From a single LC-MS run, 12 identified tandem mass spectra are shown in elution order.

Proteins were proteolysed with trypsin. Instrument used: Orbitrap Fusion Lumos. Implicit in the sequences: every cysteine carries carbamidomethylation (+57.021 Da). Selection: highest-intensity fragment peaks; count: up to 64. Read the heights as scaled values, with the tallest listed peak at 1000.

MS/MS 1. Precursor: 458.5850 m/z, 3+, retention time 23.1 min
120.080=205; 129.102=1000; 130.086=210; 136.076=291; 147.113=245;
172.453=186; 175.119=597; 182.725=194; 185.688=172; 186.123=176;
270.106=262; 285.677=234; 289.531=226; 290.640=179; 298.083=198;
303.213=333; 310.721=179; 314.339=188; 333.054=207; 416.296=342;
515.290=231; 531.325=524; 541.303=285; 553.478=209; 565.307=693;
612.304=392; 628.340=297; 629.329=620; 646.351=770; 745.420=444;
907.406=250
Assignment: KGTEVNVDDIKR (confidence 0.99)
Calculated monoisotopic mass: 1372.7310 Da
Precursor neutral mass: 1372.733 Da
Order taken from the database: K1-G2, T3-N6
Matched peaks:
y1: 175.119
y2: 303.213
y3: 416.296
y4: 531.325
y5: 646.351
y6: 745.420
b2: 186.123
b6: 629.329
y5-H2O: 628.340
b6-NH3: 612.304

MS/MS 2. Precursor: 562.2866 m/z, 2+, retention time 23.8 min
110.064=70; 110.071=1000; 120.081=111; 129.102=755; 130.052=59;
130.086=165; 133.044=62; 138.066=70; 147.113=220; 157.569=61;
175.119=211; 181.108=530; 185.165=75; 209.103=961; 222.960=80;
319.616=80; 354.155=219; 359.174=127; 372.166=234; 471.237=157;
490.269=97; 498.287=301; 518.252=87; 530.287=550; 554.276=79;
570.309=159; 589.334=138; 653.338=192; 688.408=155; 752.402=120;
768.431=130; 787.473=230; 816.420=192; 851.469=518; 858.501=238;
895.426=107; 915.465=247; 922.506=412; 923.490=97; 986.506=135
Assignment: HAYVVM(+15.99)M(+15.99)IK (confidence 0.99)
Calculated monoisotopic mass: 1122.5566 Da
Precursor neutral mass: 1122.559 Da
Order taken from the database: M7-I8
Matched peaks:
y1: 147.113
y4: 554.276
y5: 653.338
y6: 752.402
y7: 915.465
y8: 986.506
b2: 209.103
b3: 372.166
b4: 471.237
b5: 570.309
b6 2+: 359.174
y1-H2O: 129.102
y1-NH3: 130.086
y4-CH4SO: 490.269
y5-CH4SO: 589.334
y6-CH4SO: 688.408
y7-CH4SO: 851.469
y8-CH4SO: 922.506
b3-H2O: 354.155
a2: 181.108
parent-CH4SO 2+: 530.287
imm H: 110.071

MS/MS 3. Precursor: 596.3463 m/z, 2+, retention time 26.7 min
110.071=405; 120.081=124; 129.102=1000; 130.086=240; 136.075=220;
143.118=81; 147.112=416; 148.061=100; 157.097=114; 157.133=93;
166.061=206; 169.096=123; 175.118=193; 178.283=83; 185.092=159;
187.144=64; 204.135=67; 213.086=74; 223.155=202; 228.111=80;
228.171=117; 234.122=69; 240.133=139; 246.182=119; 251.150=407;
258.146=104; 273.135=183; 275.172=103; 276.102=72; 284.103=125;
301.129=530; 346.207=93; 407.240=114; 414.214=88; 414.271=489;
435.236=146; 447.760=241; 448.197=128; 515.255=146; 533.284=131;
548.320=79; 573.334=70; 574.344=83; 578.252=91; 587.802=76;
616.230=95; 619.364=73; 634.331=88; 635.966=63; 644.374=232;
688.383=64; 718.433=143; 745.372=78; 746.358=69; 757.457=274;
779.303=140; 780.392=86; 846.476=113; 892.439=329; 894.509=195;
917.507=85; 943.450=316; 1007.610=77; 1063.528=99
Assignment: SPLHIAVQAQK (confidence 0.99)
Calculated monoisotopic mass: 1190.6772 Da
Precursor neutral mass: 1190.678 Da
Order taken from the database: S1-P2
Matched peaks:
y1: 147.112
y2: 275.172
y3: 346.207
y5: 573.334
y6: 644.374
y7: 757.457
y8: 894.509
y8 2+: 447.760
y9: 1007.610
b2: 185.092
b4: 435.236
b5: 548.320
b6: 619.364
b7: 718.433
b8: 846.476
b9: 917.507
y1-H2O: 129.102
y1-NH3: 130.086
y2-NH3: 258.146
a2: 157.097
a4: 407.240
imm H: 110.071

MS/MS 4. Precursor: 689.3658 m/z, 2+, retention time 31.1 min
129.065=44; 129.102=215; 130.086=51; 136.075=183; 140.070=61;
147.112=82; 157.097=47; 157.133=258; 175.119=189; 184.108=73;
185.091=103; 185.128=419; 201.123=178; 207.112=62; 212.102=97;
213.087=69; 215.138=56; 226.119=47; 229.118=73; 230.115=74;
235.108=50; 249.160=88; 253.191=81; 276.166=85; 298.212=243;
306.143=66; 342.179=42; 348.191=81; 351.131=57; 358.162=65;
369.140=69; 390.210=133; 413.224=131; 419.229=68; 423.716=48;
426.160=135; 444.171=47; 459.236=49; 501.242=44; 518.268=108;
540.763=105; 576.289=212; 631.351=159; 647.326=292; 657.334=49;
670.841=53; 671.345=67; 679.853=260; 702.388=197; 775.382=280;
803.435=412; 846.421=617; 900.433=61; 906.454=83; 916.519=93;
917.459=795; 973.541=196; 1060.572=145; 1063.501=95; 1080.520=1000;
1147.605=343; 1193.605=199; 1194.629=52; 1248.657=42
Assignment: ALLYAAQAYHTR (confidence 0.99)
Calculated monoisotopic mass: 1376.7201 Da
Precursor neutral mass: 1376.717 Da
Order taken from the database: A1-L2
Matched peaks:
y1: 175.119
y2: 276.166
y3: 413.224
y4: 576.289
y5: 647.326
y6: 775.382
y7: 846.421
y7 2+: 423.716
y8: 917.459
y8 2+: 459.236
y9: 1080.520
y9 2+: 540.763
y10: 1193.605
b2: 185.128
b3: 298.212
y8-NH3: 900.433
y9-NH3: 1063.501
a2: 157.133
YA-CO internal: 207.112
YA internal: 235.108
YAA internal: 306.143
AAQA internal: 342.179
LYA internal: 348.191
LYAA internal: 419.229
imm Y: 136.075

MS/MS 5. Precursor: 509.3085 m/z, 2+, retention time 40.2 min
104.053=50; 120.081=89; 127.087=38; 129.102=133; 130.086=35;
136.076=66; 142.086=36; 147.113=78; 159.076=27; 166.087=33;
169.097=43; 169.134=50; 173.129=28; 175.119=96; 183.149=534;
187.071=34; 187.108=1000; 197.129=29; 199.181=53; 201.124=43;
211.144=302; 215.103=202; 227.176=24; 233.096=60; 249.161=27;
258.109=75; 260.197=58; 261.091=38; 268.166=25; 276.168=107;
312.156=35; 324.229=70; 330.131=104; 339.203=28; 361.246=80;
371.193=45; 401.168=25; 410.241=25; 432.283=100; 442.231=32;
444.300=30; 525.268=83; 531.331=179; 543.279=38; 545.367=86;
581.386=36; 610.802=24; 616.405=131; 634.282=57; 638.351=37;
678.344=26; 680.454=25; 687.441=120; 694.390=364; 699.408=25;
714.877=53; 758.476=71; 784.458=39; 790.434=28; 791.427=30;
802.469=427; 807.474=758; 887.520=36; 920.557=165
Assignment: PILYSVVAR (confidence 0.99)
Calculated monoisotopic mass: 1016.6019 Da
Precursor neutral mass: 1016.602 Da
Order taken from the database: S5-A8
Matched peaks:
y1: 175.119
y5: 531.331
y6: 694.390
y7: 807.474
y8: 920.557
b2: 211.144
b3: 324.229
a2: 183.149
imm Y: 136.076

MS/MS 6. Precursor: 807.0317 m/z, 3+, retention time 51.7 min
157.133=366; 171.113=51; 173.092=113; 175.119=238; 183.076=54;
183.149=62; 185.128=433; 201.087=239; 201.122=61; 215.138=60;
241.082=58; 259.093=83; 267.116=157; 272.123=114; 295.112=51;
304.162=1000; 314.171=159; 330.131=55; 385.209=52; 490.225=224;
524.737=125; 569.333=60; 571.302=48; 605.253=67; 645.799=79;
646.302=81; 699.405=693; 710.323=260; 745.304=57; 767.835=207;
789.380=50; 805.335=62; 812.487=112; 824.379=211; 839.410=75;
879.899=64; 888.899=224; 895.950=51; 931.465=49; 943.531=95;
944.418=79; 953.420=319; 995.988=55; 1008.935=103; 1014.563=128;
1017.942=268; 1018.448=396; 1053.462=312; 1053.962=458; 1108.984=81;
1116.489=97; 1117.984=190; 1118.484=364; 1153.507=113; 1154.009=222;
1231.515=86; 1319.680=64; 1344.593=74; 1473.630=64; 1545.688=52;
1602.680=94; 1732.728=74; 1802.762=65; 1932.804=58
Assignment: LAEAEEELDELESRAEDADER (confidence 0.99)
Calculated monoisotopic mass: 2418.0670 Da
Precursor neutral mass: 2418.073 Da
Order taken from the database: L11-E12, S13-R14, A15-E16, A18-D19
Matched peaks:
y1: 175.119
y2: 304.162
y4: 490.225
y5: 605.253
y7: 805.335
y9 2+: 524.737
y11 2+: 645.799
y12 2+: 710.323
y13 2+: 767.835
y14 2+: 824.379
y15 2+: 888.899
y16 2+: 953.420
y17 2+: 1017.942
y18 2+: 1053.462
y19 2+: 1117.984
y20 2+: 1153.507
b2: 185.128
b3: 314.171
b4: 385.209
y15-H2O 2+: 879.899
y17-H2O 2+: 1008.935
y19-H2O 2+: 1108.984
a2: 157.133
AE-CO internal: 173.092
AE-H2O internal: 183.076
AE internal: 201.087
EE-H2O internal: 241.082
EE internal: 259.093
AEA internal: 272.123
EAE internal: 330.131
y11 2+ 13C: 646.302
y17 2+ 13C: 1018.448
y18 2+ 13C: 1053.962
y19 2+ 13C: 1118.484
y20 2+ 13C: 1154.009

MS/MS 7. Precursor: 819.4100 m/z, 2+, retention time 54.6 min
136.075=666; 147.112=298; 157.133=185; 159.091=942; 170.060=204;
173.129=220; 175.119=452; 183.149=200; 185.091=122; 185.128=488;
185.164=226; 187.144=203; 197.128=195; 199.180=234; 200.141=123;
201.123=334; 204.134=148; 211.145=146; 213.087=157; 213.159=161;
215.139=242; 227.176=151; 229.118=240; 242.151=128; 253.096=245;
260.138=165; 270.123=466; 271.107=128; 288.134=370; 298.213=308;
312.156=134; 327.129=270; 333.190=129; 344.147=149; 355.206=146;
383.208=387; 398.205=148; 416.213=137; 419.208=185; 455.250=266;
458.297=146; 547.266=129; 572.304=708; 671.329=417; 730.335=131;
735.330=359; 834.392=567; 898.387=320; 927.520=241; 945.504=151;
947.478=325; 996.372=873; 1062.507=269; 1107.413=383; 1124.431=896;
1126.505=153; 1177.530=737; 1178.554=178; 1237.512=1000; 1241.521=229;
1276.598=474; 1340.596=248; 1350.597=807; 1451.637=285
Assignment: LAIVDDLYGMQPM(+15.99)R (confidence 0.98)
Calculated monoisotopic mass: 1636.7953 Da
Precursor neutral mass: 1636.805 Da
Order taken from the database: L1-A2, D6-L7, G9-M10, P12-M13
Matched peaks:
y1: 175.119
y3: 419.208
y4: 547.266
y6: 735.330
y7: 898.387
y9: 1126.505
y10: 1241.521
y11: 1340.596
b2: 185.128
b3: 298.213
y3-CH4SO: 355.206
y6-CH4SO: 671.329
y7-CH4SO: 834.392
y8-CH4SO: 947.478
y9-CH4SO: 1062.507
y10-CH4SO: 1177.530
y11-CH4SO: 1276.598
a2: 157.133
imm Y: 136.075

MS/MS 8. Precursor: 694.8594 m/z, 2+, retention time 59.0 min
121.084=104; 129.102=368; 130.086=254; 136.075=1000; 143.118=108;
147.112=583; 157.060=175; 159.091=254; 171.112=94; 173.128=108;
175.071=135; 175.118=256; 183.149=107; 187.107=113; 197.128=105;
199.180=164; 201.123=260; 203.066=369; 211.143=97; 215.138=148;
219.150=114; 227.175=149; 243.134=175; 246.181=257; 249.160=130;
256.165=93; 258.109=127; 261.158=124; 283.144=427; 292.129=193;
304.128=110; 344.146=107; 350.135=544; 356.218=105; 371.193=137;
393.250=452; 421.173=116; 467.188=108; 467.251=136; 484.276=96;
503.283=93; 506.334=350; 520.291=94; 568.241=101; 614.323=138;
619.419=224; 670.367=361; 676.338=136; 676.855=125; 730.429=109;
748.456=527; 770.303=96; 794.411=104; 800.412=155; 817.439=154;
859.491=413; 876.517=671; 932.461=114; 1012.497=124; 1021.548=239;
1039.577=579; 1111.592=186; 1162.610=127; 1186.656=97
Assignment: SDFYQEILFVK (confidence 0.99)
Calculated monoisotopic mass: 1387.7024 Da
Precursor neutral mass: 1387.704 Da
Order taken from the database: S1-D2
Matched peaks:
y1: 147.112
y2: 246.181
y3: 393.250
y4: 506.334
y5: 619.419
y6: 748.456
y7: 876.517
y8: 1039.577
y8 2+: 520.291
y9: 1186.656
b2: 203.066
b3: 350.135
b6: 770.303
y1-H2O: 129.102
y1-NH3: 130.086
y7-NH3: 859.491
a2: 175.071
IL-CO internal: 199.180
EI-CO internal: 215.138
IL internal: 227.175
EI internal: 243.134
QE internal: 258.109
LF internal: 261.158
YQ internal: 292.129
EIL internal: 356.218
QEI internal: 371.193
YQE internal: 421.173
QEIL internal: 484.276
EILF internal: 503.283
FYQE internal: 568.241
imm Y: 136.075

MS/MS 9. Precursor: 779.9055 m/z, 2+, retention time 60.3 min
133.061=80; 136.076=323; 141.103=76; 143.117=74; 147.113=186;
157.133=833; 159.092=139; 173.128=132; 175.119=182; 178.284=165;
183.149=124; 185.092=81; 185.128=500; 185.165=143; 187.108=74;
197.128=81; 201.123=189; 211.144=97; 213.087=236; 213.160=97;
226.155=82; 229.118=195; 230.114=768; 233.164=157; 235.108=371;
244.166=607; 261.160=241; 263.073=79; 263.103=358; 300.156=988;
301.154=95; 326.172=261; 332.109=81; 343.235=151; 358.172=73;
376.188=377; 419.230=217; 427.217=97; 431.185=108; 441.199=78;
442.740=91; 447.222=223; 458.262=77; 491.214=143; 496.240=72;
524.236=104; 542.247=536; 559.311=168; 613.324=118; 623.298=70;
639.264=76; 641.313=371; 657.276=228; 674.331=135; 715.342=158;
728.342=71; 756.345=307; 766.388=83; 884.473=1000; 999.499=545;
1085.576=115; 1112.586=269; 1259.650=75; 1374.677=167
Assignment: AIDFLDPIDTDVPK (confidence 0.99)
Calculated monoisotopic mass: 1557.7926 Da
Precursor neutral mass: 1557.796 Da
Order taken from the database: A1-I2, P7-I8
Matched peaks:
y1: 147.113
y2: 244.166
y3: 343.235
y4: 458.262
y5: 559.311
y6: 674.331
y8: 884.473
y8 2+: 442.740
y9: 999.499
y10: 1112.586
y11: 1259.650
y12: 1374.677
b2: 185.128
b3: 300.156
b4: 447.222
y2-H2O: 226.155
a2: 157.133
a4: 419.230
PI-CO internal: 183.149
DP-CO internal: 185.092
VP internal: 197.128
ID-CO internal: 201.123
PI internal: 211.144
DP internal: 213.087
ID internal: 229.118
FL-CO internal: 233.164
DF-CO internal: 235.108
FL internal: 261.160
DF internal: 263.103
LDP internal: 326.172
DTD internal: 332.109
IDF internal: 376.188
PIDT internal: 427.217
DPID internal: 441.199
DFLD internal: 491.214
PIDTD internal: 542.247
PIDTDV internal: 641.313

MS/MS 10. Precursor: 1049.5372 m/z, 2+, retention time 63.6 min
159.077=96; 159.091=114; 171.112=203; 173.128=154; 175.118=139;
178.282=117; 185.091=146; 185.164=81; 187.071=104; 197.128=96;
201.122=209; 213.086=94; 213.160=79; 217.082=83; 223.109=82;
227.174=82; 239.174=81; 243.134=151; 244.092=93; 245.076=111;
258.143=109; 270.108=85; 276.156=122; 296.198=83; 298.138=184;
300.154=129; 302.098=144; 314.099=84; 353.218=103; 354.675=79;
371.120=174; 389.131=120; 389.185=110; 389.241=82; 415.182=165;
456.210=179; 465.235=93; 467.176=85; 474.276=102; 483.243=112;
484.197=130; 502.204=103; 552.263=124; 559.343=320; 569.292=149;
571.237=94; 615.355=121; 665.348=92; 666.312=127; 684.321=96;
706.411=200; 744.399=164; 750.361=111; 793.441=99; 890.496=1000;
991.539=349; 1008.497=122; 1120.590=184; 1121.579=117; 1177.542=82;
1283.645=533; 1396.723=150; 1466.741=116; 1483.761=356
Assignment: LGEDSISIYETPSFGLLEK (confidence 0.99)
Calculated monoisotopic mass: 2097.0518 Da
Precursor neutral mass: 2097.060 Da
Order taken from the database: L1-G2, S5-I6, G15-L16, E18-K19
Matched peaks:
y2: 276.156
y3: 389.241
y5: 559.343
y6: 706.411
y7: 793.441
y8: 890.496
y9: 991.539
y10: 1120.590
y11: 1283.645
y12: 1396.723
y13: 1483.761
b2: 171.112
b3: 300.154
b4: 415.182
y2-H2O: 258.143
y13-NH3: 1466.741
b5-H2O: 484.197
b7-H2O: 684.321
GE-CO internal: 159.077
SI-CO internal: 173.128
PS internal: 185.091
GE internal: 187.071
SI internal: 201.122
ED-CO internal: 217.082
LL internal: 227.174
LE internal: 243.134
ED internal: 245.076
GED internal: 302.098
GEDS internal: 389.131

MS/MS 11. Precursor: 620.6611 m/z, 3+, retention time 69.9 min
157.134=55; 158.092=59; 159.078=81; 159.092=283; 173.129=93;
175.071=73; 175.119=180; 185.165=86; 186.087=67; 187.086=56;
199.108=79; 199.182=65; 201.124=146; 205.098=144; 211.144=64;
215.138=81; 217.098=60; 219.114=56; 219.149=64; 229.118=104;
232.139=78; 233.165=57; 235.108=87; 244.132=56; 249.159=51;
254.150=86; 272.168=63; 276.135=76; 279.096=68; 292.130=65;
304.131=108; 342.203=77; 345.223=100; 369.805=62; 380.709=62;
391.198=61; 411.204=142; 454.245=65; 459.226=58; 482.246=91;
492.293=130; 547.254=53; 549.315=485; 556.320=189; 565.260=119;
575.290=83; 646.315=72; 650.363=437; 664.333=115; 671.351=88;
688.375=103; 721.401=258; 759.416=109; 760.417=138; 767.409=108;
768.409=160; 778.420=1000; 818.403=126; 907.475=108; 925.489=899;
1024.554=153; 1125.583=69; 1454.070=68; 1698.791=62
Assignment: SSFSGVVATVFGATGFLGR (confidence 0.99)
Calculated monoisotopic mass: 1858.9577 Da
Precursor neutral mass: 1858.961 Da
Order taken from the database: F3-V6, A8-T9
Matched peaks:
y1: 175.119
y2: 232.139
y3: 345.223
y4: 492.293
y5: 549.315
y6: 650.363
y7: 721.401
y8: 778.420
y9: 925.489
y10: 1024.554
b2: 175.071
b6: 565.260
b7: 664.333
y1-NH3: 158.092
y8-H2O: 760.417
y8-H2O 2+: 380.709
y9-H2O: 907.475
y9-H2O 2+: 454.245
b3-H2O: 304.131
b6-H2O: 547.254
b7-H2O: 646.315
b9-H2O: 818.403
TG internal: 159.078
TV-CO internal: 173.129
TV internal: 201.124
FG internal: 205.098
SF-H2O internal: 217.098
SF internal: 235.108
FGA internal: 276.135
FSG internal: 292.130
FSGV internal: 391.198

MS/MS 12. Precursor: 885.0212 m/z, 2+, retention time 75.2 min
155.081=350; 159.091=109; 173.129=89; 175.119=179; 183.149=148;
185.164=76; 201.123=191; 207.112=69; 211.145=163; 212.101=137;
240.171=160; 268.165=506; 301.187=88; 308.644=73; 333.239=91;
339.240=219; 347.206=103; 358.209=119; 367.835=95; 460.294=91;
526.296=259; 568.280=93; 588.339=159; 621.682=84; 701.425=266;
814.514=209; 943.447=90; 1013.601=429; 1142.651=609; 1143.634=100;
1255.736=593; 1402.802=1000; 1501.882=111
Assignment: GPLVFLEQALIQLATR (confidence 0.99)
Calculated monoisotopic mass: 1768.0247 Da
Precursor neutral mass: 1768.028 Da
Order taken from the database: G1-P2, Q8-A9, I11-L13, A14-T15
Matched peaks:
y1: 175.119
y3: 347.206
y6: 701.425
y7: 814.514
y9: 1013.601
y10: 1142.651
y11: 1255.736
y12: 1402.802
y13: 1501.882
b2: 155.081
b3: 268.165
a3: 240.171
PL-CO internal: 183.149
PL internal: 211.145